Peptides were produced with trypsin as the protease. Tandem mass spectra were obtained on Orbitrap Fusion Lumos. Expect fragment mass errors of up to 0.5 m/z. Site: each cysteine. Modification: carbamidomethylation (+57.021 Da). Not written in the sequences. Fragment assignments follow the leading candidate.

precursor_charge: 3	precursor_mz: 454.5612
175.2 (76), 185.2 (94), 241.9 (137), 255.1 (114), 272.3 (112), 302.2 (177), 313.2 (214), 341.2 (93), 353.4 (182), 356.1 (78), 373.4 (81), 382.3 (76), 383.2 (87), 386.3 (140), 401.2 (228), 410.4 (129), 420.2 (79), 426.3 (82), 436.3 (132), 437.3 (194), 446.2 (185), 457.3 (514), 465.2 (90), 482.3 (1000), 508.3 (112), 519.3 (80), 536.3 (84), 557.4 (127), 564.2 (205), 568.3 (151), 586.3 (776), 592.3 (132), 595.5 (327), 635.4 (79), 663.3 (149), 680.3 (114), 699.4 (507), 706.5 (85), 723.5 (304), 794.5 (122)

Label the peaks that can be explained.
ion	m/z
y1	175.2
y2-NH3	255.1
y2	272.3
b3	302.2
y6-H2O 2+	341.2
b4-H2O	383.2
y3	386.3
b4	401.2
y4	457.3
a5	536.3
b5	564.2
y5-H2O	568.3
y5	586.3
y10 2+	595.5
b6	663.3
y6	699.4

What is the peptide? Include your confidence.
DGEVYVLEANPR, firm

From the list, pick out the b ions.
b3, b4, b5 and b6.

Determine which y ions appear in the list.
y1, y2, y3, y4, y5, y6 and y10.

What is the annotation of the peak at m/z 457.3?
The signal at m/z 457.3 is annotated y4: the last 4 residues (ANPR), charge 1+.